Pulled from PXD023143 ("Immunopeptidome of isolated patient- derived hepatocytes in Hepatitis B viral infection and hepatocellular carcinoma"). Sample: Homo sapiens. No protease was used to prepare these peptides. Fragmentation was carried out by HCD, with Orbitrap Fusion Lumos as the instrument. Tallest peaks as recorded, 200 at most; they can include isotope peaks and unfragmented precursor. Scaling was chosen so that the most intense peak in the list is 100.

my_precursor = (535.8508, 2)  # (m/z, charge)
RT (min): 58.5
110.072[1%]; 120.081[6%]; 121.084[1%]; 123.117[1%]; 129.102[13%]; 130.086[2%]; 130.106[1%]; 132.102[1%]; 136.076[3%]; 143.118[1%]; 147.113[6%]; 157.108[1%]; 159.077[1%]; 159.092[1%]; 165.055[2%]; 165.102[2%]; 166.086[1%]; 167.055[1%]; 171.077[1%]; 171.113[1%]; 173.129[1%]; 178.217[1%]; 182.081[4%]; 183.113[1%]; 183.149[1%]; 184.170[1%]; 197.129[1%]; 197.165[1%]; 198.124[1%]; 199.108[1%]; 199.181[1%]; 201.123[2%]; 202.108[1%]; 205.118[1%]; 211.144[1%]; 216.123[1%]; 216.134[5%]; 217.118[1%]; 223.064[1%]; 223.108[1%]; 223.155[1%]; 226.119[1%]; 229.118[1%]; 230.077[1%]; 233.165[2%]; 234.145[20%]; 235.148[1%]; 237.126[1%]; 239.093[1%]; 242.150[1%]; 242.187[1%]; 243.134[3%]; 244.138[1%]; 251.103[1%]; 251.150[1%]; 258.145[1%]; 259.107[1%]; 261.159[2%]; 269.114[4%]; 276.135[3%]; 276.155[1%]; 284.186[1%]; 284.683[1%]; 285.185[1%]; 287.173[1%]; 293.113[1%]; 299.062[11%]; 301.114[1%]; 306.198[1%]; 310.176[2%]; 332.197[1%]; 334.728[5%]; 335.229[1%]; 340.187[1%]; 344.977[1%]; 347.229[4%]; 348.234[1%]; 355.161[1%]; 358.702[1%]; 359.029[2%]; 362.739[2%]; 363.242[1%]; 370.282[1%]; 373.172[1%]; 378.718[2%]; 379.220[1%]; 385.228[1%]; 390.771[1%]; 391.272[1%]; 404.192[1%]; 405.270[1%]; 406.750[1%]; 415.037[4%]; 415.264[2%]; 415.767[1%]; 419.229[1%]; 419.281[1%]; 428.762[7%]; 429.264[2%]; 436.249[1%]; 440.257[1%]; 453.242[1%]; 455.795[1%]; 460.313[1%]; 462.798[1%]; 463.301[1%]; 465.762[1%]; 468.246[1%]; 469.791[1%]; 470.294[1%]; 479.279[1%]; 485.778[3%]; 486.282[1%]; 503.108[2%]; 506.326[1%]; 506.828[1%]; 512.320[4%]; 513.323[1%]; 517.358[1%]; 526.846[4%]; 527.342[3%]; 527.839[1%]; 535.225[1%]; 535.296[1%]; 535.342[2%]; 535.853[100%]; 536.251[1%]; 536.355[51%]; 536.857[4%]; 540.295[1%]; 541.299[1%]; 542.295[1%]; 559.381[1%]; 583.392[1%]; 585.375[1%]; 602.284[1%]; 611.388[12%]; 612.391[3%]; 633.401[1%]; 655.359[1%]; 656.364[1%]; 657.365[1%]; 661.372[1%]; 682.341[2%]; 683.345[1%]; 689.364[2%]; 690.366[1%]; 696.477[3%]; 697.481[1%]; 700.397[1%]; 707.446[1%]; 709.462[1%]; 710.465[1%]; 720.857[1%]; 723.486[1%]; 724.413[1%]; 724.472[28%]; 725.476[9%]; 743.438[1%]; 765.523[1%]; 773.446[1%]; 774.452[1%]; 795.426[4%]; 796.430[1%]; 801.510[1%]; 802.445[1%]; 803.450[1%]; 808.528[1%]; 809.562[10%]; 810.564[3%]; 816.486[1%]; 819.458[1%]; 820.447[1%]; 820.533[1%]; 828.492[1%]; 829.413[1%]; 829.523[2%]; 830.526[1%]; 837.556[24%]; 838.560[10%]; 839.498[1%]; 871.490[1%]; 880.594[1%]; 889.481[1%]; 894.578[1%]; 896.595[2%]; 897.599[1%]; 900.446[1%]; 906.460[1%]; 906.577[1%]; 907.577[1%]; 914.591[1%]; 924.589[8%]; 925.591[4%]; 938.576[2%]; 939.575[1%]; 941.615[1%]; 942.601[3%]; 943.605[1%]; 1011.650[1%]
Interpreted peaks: 147.11 y1 | 234.15 y2 | 347.23 y3 | 460.31 y4 | 559.38 y5 | 801.51 y7 | 914.59 y8 | 512.32 b4 | 611.39 b5 | 306.20 b5^2 | 724.47 b6 | 362.74 b6^2 | 837.56 b7 | 419.28 b7^2 | 924.59 b8 | 462.80 b8^2 | 129.10 y1-H2O | 130.09 y1-NH3 | 216.13 y2-H2O | 217.12 y2-NH3 | 707.45 b6-NH3 | 820.53 b7-NH3 | 906.58 b8-H2O | 583.39 a5 | 696.48 a6 | 809.56 a7 | 896.60 a8 | 526.85 prec-H2O^2 | 535.85 prec^2 | 173.13 IS-CO internal | 183.11 IS-H2O internal | 201.12 IS internal | 229.12 EV internal | 243.13 LE internal | 130.11 y1-H2O iso1 | 235.15 y2 iso1 | 244.14 LE internal iso1 | 348.23 y3 iso1 | 363.24 b6^2 iso1 | 463.30 b8^2 iso1 | 513.32 b4 iso1 | 536.36 prec^2 iso1 | 536.86 prec^2 iso2 | 612.39 b5 iso1 | 697.48 a6 iso1 | 725.48 b6 iso1 | 810.56 a7 iso1 | 838.56 b7 iso1 | 897.60 a8 iso1 | 907.58 b8-H2O iso1 | 925.59 b8 iso1
Suggested sequence: RLLEVLISK
Confidence: 99%
Could also be: none
Formula: C49H91N13O13; Calculated mass: 1069.6859 Da; Mass error: +1.0 ppm; Explained intensity: 67%; Bond coverage: 7 of 8; Measured neutral mass: 1069.687 Da; Order not shown by the fragments: L3-E4